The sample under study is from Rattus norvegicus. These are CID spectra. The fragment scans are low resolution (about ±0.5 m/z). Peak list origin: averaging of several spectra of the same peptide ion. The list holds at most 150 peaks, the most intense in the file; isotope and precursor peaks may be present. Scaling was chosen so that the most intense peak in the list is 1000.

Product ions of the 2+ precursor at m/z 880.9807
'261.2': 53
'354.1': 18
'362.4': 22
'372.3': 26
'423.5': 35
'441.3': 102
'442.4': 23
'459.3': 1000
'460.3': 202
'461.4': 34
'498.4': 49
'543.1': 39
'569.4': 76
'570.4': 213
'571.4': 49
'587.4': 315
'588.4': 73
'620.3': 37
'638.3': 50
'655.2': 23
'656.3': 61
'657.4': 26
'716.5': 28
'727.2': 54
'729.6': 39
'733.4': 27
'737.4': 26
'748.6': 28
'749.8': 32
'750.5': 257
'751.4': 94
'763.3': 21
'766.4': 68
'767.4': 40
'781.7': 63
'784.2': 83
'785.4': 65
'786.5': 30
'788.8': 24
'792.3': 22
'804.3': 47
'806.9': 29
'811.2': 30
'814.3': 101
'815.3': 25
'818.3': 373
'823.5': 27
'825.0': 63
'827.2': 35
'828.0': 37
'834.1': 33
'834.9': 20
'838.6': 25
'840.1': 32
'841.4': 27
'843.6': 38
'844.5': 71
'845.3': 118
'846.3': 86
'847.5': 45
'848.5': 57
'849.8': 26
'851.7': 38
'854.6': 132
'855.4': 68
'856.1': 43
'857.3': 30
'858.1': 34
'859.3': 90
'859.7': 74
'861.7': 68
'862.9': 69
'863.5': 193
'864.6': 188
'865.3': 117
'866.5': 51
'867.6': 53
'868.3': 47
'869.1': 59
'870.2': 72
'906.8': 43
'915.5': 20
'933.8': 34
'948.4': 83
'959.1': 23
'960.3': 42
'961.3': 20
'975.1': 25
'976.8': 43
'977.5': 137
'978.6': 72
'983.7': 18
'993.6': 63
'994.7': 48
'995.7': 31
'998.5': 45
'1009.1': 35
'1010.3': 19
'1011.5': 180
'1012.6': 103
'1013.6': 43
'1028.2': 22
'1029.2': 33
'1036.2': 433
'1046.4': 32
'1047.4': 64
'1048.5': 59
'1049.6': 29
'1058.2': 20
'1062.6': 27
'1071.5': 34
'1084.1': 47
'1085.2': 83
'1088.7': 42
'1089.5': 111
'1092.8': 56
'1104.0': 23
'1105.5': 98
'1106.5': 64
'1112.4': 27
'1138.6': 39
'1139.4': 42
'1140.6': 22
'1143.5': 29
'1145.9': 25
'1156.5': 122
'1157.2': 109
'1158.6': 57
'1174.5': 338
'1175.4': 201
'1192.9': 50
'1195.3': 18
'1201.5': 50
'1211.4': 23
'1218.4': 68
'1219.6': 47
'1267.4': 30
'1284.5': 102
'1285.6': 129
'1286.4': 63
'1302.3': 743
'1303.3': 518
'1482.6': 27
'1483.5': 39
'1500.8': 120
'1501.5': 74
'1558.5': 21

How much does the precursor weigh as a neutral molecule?
The expression (m/z − 1.00728) × 2 evaluates to 1759.947 Da.

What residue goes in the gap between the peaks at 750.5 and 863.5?
They sit 113.0 apart, and that matches leucine or isoleucine (L/I) (residue mass 113.1).

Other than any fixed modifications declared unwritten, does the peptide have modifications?
None to report.

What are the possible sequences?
{"STVAALLQNLYQPTGGK": "99%"}

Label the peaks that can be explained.
m/z 459.3: y5
m/z 1174.5: b11
m/z 587.4: y6
m/z 750.5: y7
m/z 570.4: y6-NH3
m/z 460.3: y5 iso1
m/z 1175.4: b11 iso1
m/z 863.5: y8
m/z 1011.5: b10
m/z 977.5: y9
m/z 1285.6: b12-NH3
m/z 1156.5: b11-H2O
m/z 1500.8: b14
m/z 845.3: y8-H2O
m/z 1012.6: b10 iso1
m/z 1284.5: b12-H2O
m/z 441.3: y5-H2O
m/z 1105.5: y10
m/z 751.4: y7 iso1
m/z 588.4: y6 iso1
m/z 978.6: y9 iso1
m/z 766.4: b8-H2O
m/z 1106.5: y10 iso1
m/z 993.6: b10-H2O
m/z 1286.4: b12-NH3 iso1
m/z 656.3: b7
m/z 261.2: y3
m/z 638.3: b7-H2O
m/z 571.4: y6-NH3 iso1
m/z 657.4: b7 iso1
m/z 442.4: y5-H2O iso1

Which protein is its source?
Antigen peptide transporter 1 (Tap1, P36370), residues 522 to 538.

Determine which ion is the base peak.
m/z: 459.3 | Ion: y5 | Description: the last 5 residues (PTGGK), charge 1+

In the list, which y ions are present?
y3, y5, y6, y7, y8, y9 and y10.

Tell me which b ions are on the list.
b7, b10, b11 and b14.